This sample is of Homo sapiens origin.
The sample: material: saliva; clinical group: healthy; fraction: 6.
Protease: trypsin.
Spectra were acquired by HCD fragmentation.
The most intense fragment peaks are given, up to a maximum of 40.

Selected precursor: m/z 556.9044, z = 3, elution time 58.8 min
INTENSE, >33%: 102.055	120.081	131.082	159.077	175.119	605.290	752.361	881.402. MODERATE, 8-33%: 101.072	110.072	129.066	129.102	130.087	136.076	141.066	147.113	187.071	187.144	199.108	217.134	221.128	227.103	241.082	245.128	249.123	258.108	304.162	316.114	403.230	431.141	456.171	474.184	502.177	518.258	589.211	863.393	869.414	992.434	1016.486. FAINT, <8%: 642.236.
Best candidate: SAN(+0.98)AEDAQEFSDVER
Estimated confidence: high
Molecular formula: C67H101N19O31
Calculated monoisotopic mass: 1667.6911 Da
Precursor error: +0.2 ppm
Order not fixed by the main ion series: S1-A2, N3-E5, A7-Q8
What each peak is:
120.081 → imm. F
605.290 → y5
752.361 → y6
159.077 → b2
131.082 → a2
881.402 → y7
102.055 → imm. E
175.119 → y1
403.230 → y3
518.258 → y4
101.072 → imm. Q
187.071 → int. AN(+0.98)
589.211 → b6
431.141 → int. N(+0.98)AED
316.114 → int. N(+0.98)AE
258.108 → int. QE
863.393 → y7-H2O
304.162 → y2
474.184 → b5
456.171 → b5-H2O
141.066 → b2-H2O
992.434 → y8-NH3
642.236 → b7-H2O